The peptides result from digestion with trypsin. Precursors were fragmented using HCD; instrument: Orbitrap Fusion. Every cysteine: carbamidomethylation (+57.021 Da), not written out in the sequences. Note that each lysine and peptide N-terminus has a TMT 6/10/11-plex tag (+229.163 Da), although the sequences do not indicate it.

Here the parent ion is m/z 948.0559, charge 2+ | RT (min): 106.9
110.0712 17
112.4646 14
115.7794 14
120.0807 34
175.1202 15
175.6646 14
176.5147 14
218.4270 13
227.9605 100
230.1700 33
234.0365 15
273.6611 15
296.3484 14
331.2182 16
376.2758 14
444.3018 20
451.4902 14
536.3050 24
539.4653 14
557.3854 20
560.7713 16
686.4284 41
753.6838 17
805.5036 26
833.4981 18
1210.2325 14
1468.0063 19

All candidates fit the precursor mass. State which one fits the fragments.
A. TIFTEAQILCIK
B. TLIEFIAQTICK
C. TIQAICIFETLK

B = TLIEFIAQTICK. Matches (b and y ions) = 3 for A, 7 for B and 3 for C.

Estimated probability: 0.99
What each peak is: y_1 (376.2758) | y_2 (536.3050) | b_1 (331.2182) | b_2 (444.3018) | b_3 (557.3854) | b_4 (686.4284) | b_5 (833.4981) | a_5 (805.5036) | immonium F (120.0807) | cleaved tag (230.1700)